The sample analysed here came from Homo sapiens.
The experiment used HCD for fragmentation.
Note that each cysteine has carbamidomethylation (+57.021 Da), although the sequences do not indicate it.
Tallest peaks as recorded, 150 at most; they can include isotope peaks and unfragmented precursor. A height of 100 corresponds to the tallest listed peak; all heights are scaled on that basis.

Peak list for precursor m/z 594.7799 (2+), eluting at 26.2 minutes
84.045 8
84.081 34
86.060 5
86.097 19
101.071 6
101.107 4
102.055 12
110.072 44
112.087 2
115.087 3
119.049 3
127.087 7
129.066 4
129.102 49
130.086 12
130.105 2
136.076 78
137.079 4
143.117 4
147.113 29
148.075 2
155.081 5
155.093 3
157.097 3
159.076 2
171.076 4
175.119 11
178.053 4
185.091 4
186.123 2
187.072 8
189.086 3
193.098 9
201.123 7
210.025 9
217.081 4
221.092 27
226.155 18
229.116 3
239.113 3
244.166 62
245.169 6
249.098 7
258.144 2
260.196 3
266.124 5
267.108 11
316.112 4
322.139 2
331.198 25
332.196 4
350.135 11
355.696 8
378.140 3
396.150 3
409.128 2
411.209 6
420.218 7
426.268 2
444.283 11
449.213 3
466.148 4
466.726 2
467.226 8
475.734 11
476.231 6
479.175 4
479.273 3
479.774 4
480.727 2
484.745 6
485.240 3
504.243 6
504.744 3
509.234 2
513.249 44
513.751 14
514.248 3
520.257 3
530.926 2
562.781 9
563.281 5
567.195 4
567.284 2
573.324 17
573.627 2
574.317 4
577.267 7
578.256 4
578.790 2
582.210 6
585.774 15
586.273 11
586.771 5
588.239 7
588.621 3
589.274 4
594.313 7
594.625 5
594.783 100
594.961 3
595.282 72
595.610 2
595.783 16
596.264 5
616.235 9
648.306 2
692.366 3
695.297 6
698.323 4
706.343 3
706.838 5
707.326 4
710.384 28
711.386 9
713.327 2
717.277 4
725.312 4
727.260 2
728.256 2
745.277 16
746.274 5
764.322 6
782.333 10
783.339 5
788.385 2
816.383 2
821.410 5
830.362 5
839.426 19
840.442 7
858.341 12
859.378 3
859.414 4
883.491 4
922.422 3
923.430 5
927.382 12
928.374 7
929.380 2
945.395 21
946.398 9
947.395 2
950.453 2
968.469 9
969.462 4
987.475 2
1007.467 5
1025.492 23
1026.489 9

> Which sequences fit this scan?
YGEEHELSPK
Estimated probability: 99%
Alternative assignments: -

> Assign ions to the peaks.
594.783 prec++, 136.076 imm(Y), 595.282 prec++ 13C, 244.166 y2+, 129.102 y1-H2O+, 110.072 imm(H), 513.249 y9++, 84.081 imm(K-NH3), 147.113 y1+, 710.384 y6+, 221.092 b2+, 331.198 y3+, 1025.492 y9+, 945.395 b8+, 839.426 y7+, 86.097 imm(L/I), 226.155 y2-H2O+, 573.324 y5+, 595.783 prec++ 13C2, 745.277 b6+, 585.774 prec-H2O++, 513.751 y9++ 13C, 102.055 imm(E), 927.382 b8-H2O+, 130.086 y1-NH3+, 475.734 y8-H2O++, 350.135 b3+, 267.108 internal EH, 586.273 prec-H2O++ 13C, 444.283 y4+, 1026.489 y9+ 13C, 968.469 y8+, 946.398 b8+ 13C, 193.098 a2+, 711.386 y6+ 13C, 616.235 b5+, 355.696 y6++, 84.045 imm(E-H2O), 187.072 internal GE, 467.226 internal HELS, 201.123 internal LS, 588.239 a5+, 249.098 internal EH-H2O, 420.218 y7++, 504.243 y9-H2O++, 476.231 y8-H2O++ 13C, 245.169 y2+ 13C, 411.209 y7-H2O++, 746.274 b6+ 13C, 821.410 y7-H2O+, 586.771 prec-H2O++ 13C2, 137.079 imm(Y) 13C, 101.107 imm(K), 316.112 internal GEE, 185.091 internal SP, 479.175 b4+, 396.150 internal EEH, 514.248 y9++ 13C2, 378.140 internal EEH-H2O, 692.366 y6-H2O+, 504.744 y9-H2O++ 13C, 157.097 internal SP-CO, 239.113 internal EH-CO, 509.234 internal EHEL, 947.395 b8+ 13C2, 426.268 y4-H2O+, 950.453 y8-H2O+, 159.076 internal GE-CO, 322.139 a3+, 130.105 y1-H2O+ 13C

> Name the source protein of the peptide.
Laminin subunit alpha-4 (LAMA4, Q16363), residues 405 to 414.

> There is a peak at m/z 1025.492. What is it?
Assignment for m/z 1025.492: y9+, i.e. the last 9 residues (GEEHELSPK), charge 1+.